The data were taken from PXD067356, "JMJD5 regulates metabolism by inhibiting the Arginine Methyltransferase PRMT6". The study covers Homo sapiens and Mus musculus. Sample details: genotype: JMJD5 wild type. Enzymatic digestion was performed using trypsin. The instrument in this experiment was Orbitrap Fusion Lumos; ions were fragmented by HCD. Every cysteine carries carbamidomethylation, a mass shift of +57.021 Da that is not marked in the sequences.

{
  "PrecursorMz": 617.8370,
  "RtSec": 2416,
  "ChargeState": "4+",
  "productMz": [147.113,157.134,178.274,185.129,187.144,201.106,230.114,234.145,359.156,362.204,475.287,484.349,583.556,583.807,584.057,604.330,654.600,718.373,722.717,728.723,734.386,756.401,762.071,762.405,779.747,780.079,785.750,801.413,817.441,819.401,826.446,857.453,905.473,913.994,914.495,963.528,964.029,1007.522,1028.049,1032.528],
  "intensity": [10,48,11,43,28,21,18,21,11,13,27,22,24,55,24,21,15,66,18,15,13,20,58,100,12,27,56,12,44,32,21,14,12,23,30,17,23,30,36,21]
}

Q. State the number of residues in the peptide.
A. 21 residues.

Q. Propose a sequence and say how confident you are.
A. IATQEVLIRHFQSQVNELQSK
Est. probability: 99%

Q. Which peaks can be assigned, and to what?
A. 147.113: y1+, 234.145: y2+, 362.204: y3+, 475.287: y4+, 604.330: y5+, 718.373: y6+, 817.441: y7+, 1032.528: y9+, 857.453: y14++, 913.994: y15++, 963.528: y16++, 1028.049: y17++, 762.071: y19+++, 785.750: y20+++, 185.129: b2+, 826.446: b14++, 905.473: y15-NH3++, 157.134: a2+, 230.114: internal-TQ, 359.156: internal-TQE, 762.405: y19+++ M+1, 914.495: y15++ M+1, 964.029: y16++ M+1

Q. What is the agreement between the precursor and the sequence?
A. theoretical_mz=617.8369; error=+0.2 ppm.

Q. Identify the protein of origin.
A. Centrosomal protein of 162 kDa (CEP162, Q5TB80, Homo sapiens), residues 1253 to 1273.

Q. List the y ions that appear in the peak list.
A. y1, y2, y3, y4, y5, y6, y7, y9, y14, y15, y16, y17, y19 and y20.

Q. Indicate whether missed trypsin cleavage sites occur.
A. Yes: after R9 (1 in all).